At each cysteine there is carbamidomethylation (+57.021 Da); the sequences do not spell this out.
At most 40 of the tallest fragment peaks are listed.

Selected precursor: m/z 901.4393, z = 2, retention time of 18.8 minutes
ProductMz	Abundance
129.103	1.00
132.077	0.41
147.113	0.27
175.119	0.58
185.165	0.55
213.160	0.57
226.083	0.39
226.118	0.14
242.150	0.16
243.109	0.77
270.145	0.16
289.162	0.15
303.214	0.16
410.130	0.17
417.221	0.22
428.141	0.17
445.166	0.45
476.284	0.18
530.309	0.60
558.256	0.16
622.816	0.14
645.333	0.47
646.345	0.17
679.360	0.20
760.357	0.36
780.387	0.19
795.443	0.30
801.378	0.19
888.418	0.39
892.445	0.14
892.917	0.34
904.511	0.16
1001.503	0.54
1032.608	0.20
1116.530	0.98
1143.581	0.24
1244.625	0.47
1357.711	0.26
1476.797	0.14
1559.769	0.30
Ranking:
1. NQSDLKDLQDDIQNR (99%)
PTMs: none | Molecular formula: C72H120N24O30 | Monoisotopic mass: 1800.8602 Da | Precursor mass error: +2.1 ppm | Explained intensity: 63% | Bonds covered: 12 of 14 | Protein: Microtubule-actin cross-linking factor 1, isoforms 1/2/3/4/5 (MACF1, Q9UPN3) | Protein positions: 3655-3669 | Order not shown by the fragments: N1-Q2, S3-D4
Ions assigned:
- y1, 175.119
- y2, 289.162
- y3, 417.221
- y4, 530.309
- y5, 645.333
- y6, 760.357
- y7, 888.418
- y8, 1001.503
- y9, 1116.530
- y10, 1244.625
- y10++, 622.816
- y11, 1357.711
- y11++, 679.360
- y13, 1559.769
- y13++, 780.387
- b2, 243.109
- b4, 445.166
- b5, 558.256
- b7, 801.378
- b2-NH3, 226.083
- b4-NH3, 428.141
- parent-NH3++, 892.917
- internal LQ, 242.150

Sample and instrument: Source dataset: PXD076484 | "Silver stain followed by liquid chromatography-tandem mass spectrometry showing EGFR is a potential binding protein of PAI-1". Sample from Homo sapiens. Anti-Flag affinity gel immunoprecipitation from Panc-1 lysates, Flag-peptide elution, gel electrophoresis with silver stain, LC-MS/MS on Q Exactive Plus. Experimental condition: strain: Panc-1; material: pancreatic ductal adenocarcinoma cells; treatment: pull-down with bait Flag-PAI-1; extract: anti-Flag immunoprecipitate. The peptides come from proteins digested with trypsin. MS2 spectra: HCD, acquired on Q Exactive Plus.